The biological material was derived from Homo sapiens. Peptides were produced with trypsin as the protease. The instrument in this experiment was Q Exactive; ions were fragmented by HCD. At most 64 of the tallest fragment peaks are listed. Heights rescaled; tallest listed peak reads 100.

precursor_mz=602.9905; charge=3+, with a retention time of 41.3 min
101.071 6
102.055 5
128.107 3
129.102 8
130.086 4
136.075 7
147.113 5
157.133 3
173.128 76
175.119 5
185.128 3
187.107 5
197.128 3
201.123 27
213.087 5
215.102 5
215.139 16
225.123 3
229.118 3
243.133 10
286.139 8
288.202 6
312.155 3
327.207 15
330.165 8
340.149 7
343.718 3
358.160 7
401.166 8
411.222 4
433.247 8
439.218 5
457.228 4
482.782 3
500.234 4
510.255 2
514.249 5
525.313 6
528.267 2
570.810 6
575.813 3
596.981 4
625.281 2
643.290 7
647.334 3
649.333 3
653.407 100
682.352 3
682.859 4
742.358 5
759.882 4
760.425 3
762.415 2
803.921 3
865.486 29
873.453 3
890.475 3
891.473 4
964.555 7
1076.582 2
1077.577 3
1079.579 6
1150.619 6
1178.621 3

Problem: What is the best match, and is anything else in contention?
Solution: TVELDVADVPDPPRGVK (0.99)

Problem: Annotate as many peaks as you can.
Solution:
immonium E 102.06
y1-H2O 129.10
y1-NH3 130.09
y1 147.11
a2 173.13
DV-CO internal 187.11
VP internal 197.13
b2 201.12
PD internal 213.09
DV internal 215.10
EL-CO internal 215.14
EL-H2O internal 225.12
VE internal 229.12
EL internal 243.13
DVA internal 286.14
b3-H2O 312.16
y6++ 327.21
b3 330.17
ELD-H2O internal 340.15
ELD internal 358.16
DVAD internal 401.17
y8++ 433.25
VELD internal 457.23
y9++ 482.78
y11++ 575.81
precursor-H2O+++ 596.98
y6 653.41
y13++ 682.86
y15++ 803.92
y8 865.49
y9 964.56
y10 1079.58
y11 1150.62

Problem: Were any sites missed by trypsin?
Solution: 1 left uncut: after R14.

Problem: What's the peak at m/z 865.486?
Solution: Ion y8 is the peak at m/z 865.486: the last 8 residues (PDPPRGVK), charge 1+.